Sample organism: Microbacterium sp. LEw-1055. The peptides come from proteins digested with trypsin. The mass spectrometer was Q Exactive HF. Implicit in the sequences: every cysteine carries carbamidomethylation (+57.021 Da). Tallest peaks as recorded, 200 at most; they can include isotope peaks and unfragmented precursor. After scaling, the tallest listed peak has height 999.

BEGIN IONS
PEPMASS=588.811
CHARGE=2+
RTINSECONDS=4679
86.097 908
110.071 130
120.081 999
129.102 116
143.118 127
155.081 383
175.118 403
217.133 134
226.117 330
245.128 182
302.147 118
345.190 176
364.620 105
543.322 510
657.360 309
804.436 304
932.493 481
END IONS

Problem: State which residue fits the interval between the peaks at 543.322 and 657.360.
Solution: The gap comes to 114.038. The residue that fits is asparagine (N), residue mass 114.043.

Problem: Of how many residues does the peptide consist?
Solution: Residue count: 11.

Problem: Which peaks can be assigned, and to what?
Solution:
y1 +R 175.12
y5 543.32
y6 +N 657.36
y7 +F 804.44
y9 +GA 932.49
b2 +FP 245.13
b3 +G 302.15
a2 217.13
int(PG) 155.08
int(PGA) 226.12
immonium L/I 86.10
immonium F 120.08

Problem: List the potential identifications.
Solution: FPGAFNPLSAR
Assignment confidence: 99%